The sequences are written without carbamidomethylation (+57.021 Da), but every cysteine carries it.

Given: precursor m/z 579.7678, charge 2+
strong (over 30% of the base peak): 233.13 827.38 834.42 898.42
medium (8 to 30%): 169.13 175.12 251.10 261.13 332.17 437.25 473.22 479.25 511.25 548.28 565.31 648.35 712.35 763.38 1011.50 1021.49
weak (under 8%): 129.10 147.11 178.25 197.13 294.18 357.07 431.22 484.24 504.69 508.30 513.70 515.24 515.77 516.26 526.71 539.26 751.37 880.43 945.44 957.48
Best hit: M[Oxidation]IADM[Oxidation]GAYVR
Confidence: confident
PTMs: oxidation on M1 and oxidation on M5; Calculated mass: 1157.5209 Da; Matched intensity: 66%; Cleavages seen: 7 of 9; From protein: Eukaryotic translation initiation factor 2 subunit 1 (eif-2alpha, Q9BKU3); Position in protein: 23-32; Precursor neutral mass: 1157.521 Da
Annotated peaks: y1 (175.12) | b2-CH4SO (197.13) | a2 (233.13) | b2 (261.13) | b3 (332.17) | y3 (437.25) | y5 (565.31) | y6-CH4SO (648.35) | y6 (712.35) | y7-CH4SO (763.38) | y7 (827.38) | y8-CH4SO (834.42) | y8 (898.42) | y9 (1011.50)

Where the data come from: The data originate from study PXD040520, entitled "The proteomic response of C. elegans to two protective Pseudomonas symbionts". Origin (species): Caenorhabditis elegans. Conditions of this sample: material: whole body; genotype: wild type; treatment: Pseudomonas lurida MYb11; time: 12 h post L4 (young adult); medium: peptone-free medium plates. Proteins were cut into peptides with trypsin. The peptide ions were fragmented by HCD; the mass spectrometer was Orbitrap Fusion Lumos.